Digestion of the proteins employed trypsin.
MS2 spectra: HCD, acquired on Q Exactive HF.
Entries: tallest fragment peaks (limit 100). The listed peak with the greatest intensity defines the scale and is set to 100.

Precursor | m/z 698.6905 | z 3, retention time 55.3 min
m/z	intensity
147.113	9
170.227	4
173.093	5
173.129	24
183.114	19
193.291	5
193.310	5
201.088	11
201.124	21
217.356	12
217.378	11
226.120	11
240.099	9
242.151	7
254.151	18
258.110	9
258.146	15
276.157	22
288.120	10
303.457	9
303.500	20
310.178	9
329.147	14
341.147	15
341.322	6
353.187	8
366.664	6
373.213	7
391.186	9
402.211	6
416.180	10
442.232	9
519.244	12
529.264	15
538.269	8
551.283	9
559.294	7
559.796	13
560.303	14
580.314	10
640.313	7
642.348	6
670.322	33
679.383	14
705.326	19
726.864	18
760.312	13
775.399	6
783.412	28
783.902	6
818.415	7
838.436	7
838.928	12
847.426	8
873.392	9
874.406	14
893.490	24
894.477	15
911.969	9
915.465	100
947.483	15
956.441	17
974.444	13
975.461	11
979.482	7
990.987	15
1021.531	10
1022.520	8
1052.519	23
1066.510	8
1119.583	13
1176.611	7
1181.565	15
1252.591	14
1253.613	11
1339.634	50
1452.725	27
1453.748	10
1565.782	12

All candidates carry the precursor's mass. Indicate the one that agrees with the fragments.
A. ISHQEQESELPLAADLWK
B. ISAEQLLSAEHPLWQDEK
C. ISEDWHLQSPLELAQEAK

Answer: B
b and y ion matches: 5 for A, 23 for B and 4 for C.

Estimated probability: 99%
Ions assigned:
147.113	y1
173.093	int AE-CO
173.129	a2
183.114	b2-H2O
201.088	int AE
201.124	b2
240.099	int EQ-H2O
242.151	int QL
254.151	b3-H2O
258.110	int EQ
258.146	y2-H2O
276.157	y2
288.120	int SAE
329.147	int AEQ
391.186	y3
416.180	int SAEQ
442.232	int AEQL
519.244	y4
529.264	b5
640.313	int PLWQD
642.348	b6
670.322	y11(2+)
705.326	y5
726.864	y12(2+)
783.412	y13(2+)
818.415	y6
838.436	y14-H2O(2+)
838.928	y14-NH3(2+)
847.426	y14(2+)
911.969	y15(2+)
915.465	y7
947.483	y16(2+)
990.987	y17(2+)
1052.519	y8
1181.565	y9
1252.591	y10
1339.634	y11
1452.725	y12
1565.782	y13